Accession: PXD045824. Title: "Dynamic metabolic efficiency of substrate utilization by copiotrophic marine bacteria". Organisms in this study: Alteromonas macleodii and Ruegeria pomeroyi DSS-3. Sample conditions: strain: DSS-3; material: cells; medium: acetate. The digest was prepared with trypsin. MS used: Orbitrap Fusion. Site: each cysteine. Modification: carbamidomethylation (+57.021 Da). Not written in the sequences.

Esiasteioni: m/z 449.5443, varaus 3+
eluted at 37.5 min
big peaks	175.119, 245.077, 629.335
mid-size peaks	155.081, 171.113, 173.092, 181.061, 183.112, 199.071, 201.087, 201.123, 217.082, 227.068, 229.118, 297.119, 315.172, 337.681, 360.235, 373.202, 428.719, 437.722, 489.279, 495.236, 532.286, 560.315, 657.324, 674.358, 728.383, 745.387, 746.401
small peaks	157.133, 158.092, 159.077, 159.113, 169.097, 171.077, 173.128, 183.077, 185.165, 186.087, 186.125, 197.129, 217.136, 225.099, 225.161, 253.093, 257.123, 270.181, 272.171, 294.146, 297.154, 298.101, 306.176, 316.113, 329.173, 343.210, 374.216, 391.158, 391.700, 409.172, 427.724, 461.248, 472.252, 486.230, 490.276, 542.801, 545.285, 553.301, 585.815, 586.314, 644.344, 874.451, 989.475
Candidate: EDLDEANAEGKR
Certainty: 0.99
Modifications: none
Chemical formula: C53H87N17O24
Theoretical neutral mass: 1345.6110 Da
Explained intensity: 58%
From protein: Thioredoxin SoxW (soxW, Q5LUR1)
Position in protein: 41-52
Protein's organism: Ruegeria pomeroyi
Neutral mass: 1345.611 Da
Labelled peaks:
175.119	y1+
360.235	y3+
489.279	y4+
560.315	y5+
674.358	y6+
337.681	y6++
745.387	y7+
373.202	y7++
437.722	y8++
989.475	y9+
495.236	y9++
245.077	b2+
158.092	y1-NH3+
343.210	y3-NH3+
472.252	y4-NH3+
657.324	y6-NH3+
329.173	y6-NH3++
428.719	y8-H2O++
486.230	y9-H2O++
227.068	b2-H2O+
217.082	a2+
173.092	EA-CO internal
183.077	EA-H2O internal
186.087	AN internal
186.125	GK internal
201.087	EA internal
201.123	DL-CO internal
229.118	DL internal
257.123	ANA internal
298.101	DEA-H2O internal
316.113	DEA internal